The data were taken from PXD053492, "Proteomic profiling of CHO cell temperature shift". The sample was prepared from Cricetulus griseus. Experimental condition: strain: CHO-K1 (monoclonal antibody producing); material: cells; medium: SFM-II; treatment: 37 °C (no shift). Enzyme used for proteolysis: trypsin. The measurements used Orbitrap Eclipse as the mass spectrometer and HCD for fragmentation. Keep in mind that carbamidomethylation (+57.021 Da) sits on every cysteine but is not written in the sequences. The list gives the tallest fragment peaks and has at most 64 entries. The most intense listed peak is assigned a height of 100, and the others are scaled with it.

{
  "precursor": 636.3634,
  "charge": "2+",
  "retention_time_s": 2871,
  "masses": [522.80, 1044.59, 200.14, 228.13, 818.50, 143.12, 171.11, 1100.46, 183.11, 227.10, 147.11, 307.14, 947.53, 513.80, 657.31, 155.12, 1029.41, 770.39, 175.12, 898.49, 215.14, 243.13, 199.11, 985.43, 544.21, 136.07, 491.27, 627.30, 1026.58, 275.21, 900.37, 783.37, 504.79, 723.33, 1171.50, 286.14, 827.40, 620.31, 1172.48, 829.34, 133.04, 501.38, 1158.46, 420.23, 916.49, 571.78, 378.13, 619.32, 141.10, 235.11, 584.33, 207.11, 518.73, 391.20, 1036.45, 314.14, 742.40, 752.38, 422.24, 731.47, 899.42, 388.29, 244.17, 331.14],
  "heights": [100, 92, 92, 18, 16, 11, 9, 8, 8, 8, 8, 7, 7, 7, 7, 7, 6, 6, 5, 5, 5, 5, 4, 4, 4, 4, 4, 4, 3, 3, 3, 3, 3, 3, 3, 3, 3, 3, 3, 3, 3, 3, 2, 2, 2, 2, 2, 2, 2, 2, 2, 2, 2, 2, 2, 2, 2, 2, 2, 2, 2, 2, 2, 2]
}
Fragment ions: 147.11 -> y1 | 199.11 -> int(PE-CO) | 200.14 -> a2 | 215.14 -> int(EI-CO) | 227.10 -> int(PE) | 228.13 -> b2 | 243.13 -> int(EI) | 275.21 -> y2 | 314.14 -> int(PES) | 388.29 -> y3 | 501.38 -> y4 | 513.80 -> y9-H2O++ | 522.80 -> y9++ | 657.31 -> int(PESTEI) | 731.47 -> y6 | 818.50 -> y7 | 947.53 -> y8 | 1026.58 -> y9-H2O | 1044.59 -> y9
Best match: NIPESTEILKK
Probability correct: 99%
Mods: none; Molecular formula: C56H98N14O19; Calculated monoisotopic mass: 1270.7133 Da; Mass error: -0.8 ppm; Protein's organism: Cricetulus griseus; Observed mass: 1270.712 Da; Residues the ladder does not order: N1-I2, T6-E7